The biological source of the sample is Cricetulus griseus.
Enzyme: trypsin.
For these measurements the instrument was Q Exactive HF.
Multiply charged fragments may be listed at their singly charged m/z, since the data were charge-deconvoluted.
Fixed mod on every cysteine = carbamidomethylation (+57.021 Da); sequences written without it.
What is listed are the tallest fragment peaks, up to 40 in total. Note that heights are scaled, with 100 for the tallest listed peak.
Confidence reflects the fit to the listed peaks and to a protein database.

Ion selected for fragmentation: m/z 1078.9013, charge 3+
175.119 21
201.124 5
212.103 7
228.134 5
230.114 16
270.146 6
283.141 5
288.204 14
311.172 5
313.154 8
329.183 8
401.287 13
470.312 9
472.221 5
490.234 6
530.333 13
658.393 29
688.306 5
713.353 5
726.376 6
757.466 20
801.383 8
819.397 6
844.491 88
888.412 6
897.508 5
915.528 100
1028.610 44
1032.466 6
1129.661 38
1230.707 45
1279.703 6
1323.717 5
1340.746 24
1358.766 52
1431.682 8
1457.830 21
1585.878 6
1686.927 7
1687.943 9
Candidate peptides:
  MASSLSELSGSVAQTVTQVQTTLASVQELLR [near certain]
Modified residues: none | Molecular formula: C136H236N38O50S | Precursor mass error: +0.2 ppm | Intensity explained: 93% | Cleavages seen: 17 of 30 | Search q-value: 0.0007 | Precursor neutral mass: 3233.682 Da
Interpreted peaks: 915.53: y8; 844.49: y7; 1358.77: y12; 1230.71: y11; 1028.61: y9; 1129.66: y10; 658.39: y5; 1340.75: y12-H2O; 175.12: y1; 1457.83: y13; 757.47: y6; 230.11: int QT; 288.20: y2; 401.29: y3; 530.33: y4; 1687.94: y15+i; 801.38: b8-H2O; 329.18: int QTV; 1431.68: b15-H2O; 1686.93: y15; 212.10: int QT-H2O; 819.40: b8; 490.23: b5; 1032.47: b11-H2O; 888.41: b9-H2O; 1585.88: y14; 228.13: int QV; 201.12: int SL; 897.51: y8-H2O; 472.22: b5-H2O; 688.31: b7-H2O; 311.17: int QTV-H2O